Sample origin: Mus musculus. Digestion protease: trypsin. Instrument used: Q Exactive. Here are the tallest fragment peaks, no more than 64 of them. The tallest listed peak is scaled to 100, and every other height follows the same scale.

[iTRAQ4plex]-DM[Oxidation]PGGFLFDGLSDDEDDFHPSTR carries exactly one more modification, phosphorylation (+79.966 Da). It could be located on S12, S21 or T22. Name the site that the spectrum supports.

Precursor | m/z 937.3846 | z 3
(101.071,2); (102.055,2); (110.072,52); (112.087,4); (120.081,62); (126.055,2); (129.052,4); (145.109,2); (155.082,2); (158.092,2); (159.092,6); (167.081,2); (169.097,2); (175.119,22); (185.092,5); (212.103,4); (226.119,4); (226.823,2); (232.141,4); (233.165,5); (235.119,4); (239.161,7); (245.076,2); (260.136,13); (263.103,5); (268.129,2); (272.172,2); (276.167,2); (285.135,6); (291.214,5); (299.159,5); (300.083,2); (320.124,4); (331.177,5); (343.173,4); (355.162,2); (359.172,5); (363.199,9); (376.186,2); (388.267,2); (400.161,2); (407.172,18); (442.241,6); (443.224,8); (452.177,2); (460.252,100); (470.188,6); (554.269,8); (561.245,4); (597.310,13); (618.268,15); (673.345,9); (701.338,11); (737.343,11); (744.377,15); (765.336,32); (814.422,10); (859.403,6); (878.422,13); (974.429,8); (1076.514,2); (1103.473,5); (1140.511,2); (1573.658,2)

The assignment to S12 agrees with y4 at 460.252, y5 at 597.310 and y6 at 744.377, while the assignment to S21 does not. Ion evidence (y4 at 460.252, y5 at 597.310 and y6 at 744.377) fits S12, not T22. The site turns out to be S12: [iTRAQ4plex]-DM[Oxidation]PGGFLFDGLS[Phospho]DDEDDFHPSTR.

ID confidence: 0.99
Peak identities: y1 +R 175.119, y2 +T 276.167, y3 +S 363.199, y4 +P 460.252, y5 +H 597.310, y5++ 299.159, y6 +F 744.377, y7 +D 859.403, y8 +D 974.429, y9 +E 1103.473, b1 +[iTRAQ4plex]-D 260.136, b2 +M[Oxidation] 407.172, b4 +PG 561.245, b5 +G 618.268, b6 +F 765.336, b7 +L 878.422, b9 +FD 1140.511, y1-NH3 158.092, y4-H2O 442.241, y4-NH3 443.224, b2-CH4SO 343.173, b5-CH4SO 554.269, b6-CH4SO 701.338, b7-CH4SO 814.422, b9-CH4SO 1076.514, a1 232.141, a6 737.343, internal PG 155.082, internal PS-H2O 167.081, internal PS 185.092, internal PGG 212.103, internal HP 235.119, internal DE 245.076, internal FD 263.103, internal FH 285.135, internal FDG 320.124, internal PGGF 359.172, internal LFD 376.186, internal DFH 400.161, imm E 102.055, imm H 110.072, imm R-NH3 112.087, imm F 120.081, intact tag 145.109